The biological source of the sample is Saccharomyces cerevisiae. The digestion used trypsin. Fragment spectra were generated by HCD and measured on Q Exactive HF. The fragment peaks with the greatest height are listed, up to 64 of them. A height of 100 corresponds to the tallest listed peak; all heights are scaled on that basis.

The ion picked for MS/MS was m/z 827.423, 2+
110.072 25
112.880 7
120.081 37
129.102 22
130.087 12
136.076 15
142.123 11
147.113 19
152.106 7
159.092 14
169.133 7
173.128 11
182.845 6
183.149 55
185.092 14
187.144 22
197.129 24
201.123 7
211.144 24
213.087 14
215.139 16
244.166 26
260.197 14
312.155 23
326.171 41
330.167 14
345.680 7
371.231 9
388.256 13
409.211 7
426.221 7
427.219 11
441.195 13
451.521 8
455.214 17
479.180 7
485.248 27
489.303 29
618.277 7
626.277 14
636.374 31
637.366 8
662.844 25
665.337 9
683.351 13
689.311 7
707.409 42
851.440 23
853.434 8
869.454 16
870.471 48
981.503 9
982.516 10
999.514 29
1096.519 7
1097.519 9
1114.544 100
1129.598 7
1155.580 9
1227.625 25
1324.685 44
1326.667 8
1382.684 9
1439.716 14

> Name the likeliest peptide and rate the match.
1. LTDPIDEYAFTQLK, near certain, 99%

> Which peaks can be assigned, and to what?
147.113 = y1; 260.197 = y2; 388.256 = y3; 489.303 = y4; 636.374 = y5; 707.409 = y6; 870.471 = y7; 999.514 = y8; 1114.544 = y9; 1227.625 = y10; 1324.685 = y11; 662.844 = y11^2; 1439.716 = y12; 215.139 = b2; 330.167 = b3; 427.219 = b4; 129.102 = y1-18; 130.087 = y1-17; 371.231 = y3-17; 981.503 = y8-18; 1097.519 = y9-17; 197.129 = b2-18; 312.155 = b3-18; 409.211 = b4-18; 187.144 = a2; 183.149 = internal PI-28; 185.092 = internal DP-28; 211.144 = internal PI; 213.087 = internal DP; 326.171 = internal DPI; 441.195 = internal DPID; 455.214 = internal PIDE; 479.180 = internal DEYA; 618.277 = internal PIDEY; 689.311 = internal PIDEYA; 120.081 = imm(F); 136.076 = imm(Y)

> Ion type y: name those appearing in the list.
y1, y2, y3, y4, y5, y6, y7, y8, y9, y10, y11 and y12.

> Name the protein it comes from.
ATP-dependent molecular chaperone HSC82 (HSC82, P15108), residues 497 to 510 (other genes whose proteins hold it: 1).

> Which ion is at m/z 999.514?
The annotation at m/z 999.514 is y8, which stands for the last 8 residues (EYAFTQLK), charge 1+.